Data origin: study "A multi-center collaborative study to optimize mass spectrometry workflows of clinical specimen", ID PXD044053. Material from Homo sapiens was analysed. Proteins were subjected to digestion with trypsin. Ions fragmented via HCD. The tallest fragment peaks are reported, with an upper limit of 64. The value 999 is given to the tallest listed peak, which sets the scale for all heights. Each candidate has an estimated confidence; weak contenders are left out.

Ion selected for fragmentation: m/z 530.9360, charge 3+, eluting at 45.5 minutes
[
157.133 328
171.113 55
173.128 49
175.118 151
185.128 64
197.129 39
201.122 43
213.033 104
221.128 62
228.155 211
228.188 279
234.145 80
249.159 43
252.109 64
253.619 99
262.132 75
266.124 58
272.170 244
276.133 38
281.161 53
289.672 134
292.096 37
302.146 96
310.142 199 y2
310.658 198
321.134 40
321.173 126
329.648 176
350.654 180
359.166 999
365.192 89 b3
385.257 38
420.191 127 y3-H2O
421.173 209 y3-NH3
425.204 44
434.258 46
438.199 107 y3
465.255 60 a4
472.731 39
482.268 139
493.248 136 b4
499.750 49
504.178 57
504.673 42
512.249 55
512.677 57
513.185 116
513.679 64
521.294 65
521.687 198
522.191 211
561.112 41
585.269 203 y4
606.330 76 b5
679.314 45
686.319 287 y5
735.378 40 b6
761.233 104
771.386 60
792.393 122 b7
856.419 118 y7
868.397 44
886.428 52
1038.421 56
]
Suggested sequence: LNHQLEGLTFQM(+31.99)K
ID confidence: strong
Competing matches: nothing close
Modifications: dioxidation on M12 | Calculated mass: 1589.7872 Da | Matched intensity: 24% | Cleavages seen: 9 of 12 | Protein's organism: Homo sapiens | Precursor neutral mass: 1589.786 Da | Stretches of unproven order: L1-H3, M12-K13